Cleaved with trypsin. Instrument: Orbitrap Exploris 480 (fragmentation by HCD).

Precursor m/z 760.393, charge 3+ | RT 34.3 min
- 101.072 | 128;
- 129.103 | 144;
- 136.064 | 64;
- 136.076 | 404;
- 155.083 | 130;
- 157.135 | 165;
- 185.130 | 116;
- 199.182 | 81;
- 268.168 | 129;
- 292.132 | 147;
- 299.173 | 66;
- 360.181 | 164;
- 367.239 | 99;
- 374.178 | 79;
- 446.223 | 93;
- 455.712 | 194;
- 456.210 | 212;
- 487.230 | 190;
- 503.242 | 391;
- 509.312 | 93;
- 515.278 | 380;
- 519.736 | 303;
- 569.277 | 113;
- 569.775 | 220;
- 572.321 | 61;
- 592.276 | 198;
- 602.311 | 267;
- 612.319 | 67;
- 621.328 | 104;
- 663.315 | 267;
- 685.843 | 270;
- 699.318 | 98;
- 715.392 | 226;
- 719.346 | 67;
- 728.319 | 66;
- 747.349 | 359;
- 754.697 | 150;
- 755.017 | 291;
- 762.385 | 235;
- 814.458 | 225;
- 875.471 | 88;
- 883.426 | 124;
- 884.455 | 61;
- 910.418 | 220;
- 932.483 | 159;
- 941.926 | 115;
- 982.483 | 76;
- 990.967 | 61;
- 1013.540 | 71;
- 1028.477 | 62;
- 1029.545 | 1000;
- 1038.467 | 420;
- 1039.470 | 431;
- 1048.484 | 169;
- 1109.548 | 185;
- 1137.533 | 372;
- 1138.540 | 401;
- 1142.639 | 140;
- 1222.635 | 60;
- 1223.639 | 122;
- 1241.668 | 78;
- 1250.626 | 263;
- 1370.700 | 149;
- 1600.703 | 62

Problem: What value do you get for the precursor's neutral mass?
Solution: Evaluating 3 × (m/z − 1.00728) gives 2278.157 Da.

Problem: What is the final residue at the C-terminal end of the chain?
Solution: Lysine, i.e. K.

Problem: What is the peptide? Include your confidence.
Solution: ERSNPYYQVLPGIVAAQMDK
Chance of being right: 0.99

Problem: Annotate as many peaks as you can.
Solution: {"Imm-Q": 101.072, "y1-H2O": 129.103, "Imm-Y": 136.076, "PG internal": 155.083, "LPG internal": 268.168, "YQ internal": 292.132, "VLPG internal": 367.239, "b6(2+)": 374.178, "b7(2+)": 455.712, "b7(2+) iso1": 456.210, "b4": 487.230, "PGIVAA internal": 509.312, "y10(2+)": 515.278, "b8(2+)": 519.736, "b9(2+)": 569.277, "y5": 592.276, "y6": 663.315, "b6": 747.349, "y7": 762.385, "y8": 875.471, "b7": 910.418, "y9": 932.483, "y10": 1029.545, "b8": 1038.467, "b8 iso1": 1039.470, "a9": 1109.548, "b9": 1137.533, "b9 iso1": 1138.540, "y11": 1142.639, "a10": 1222.635, "b10": 1250.626}

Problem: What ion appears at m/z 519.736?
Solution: m/z 519.736, ion b8(2+), the first 8 residues (ERSNPYYQ), charge 2+.

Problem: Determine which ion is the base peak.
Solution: It is y10 at m/z 1029.545: the last 10 residues (PGIVAAQMDK), charge 1+.

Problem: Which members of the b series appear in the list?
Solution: b4, b6, b7, b8, b9 and b10.

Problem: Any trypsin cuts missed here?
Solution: Missed after R2; count 1.